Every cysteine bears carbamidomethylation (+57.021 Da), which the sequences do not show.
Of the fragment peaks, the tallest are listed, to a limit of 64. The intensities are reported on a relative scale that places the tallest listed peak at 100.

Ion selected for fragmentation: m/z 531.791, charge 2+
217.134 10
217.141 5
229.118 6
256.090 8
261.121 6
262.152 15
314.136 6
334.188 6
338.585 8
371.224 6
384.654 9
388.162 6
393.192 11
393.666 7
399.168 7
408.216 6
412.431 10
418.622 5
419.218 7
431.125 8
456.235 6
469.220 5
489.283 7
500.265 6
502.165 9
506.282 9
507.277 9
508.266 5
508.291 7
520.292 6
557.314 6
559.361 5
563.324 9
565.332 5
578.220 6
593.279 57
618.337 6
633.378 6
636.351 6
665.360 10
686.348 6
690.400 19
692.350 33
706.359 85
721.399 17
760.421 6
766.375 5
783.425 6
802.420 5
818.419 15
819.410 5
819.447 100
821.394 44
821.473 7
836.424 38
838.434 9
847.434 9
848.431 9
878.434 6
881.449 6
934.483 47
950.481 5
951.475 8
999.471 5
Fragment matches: y7 934.483; y6 821.394; y5 692.350; y2 262.152; y3 393.192; y4 506.282; b3 371.224; b6-18 783.425; b4 557.314
First choice: KLEWLMSR 99%
Monoisotopic mass: 1061.5692 Da
Matched intensity: 21%
Bonds covered: 6 of 7
Protein: Polysaccharide deacetylase cpaM (cpaM, A0A0H3CCI5)

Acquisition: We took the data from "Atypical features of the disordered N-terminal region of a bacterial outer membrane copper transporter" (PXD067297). The biological source of the sample is Caulobacter vibrioides NA1000. Recorded for this sample: strain: NA1000; medium: PYE. The sample was digested using trypsin. Recorded on timsTOF Pro.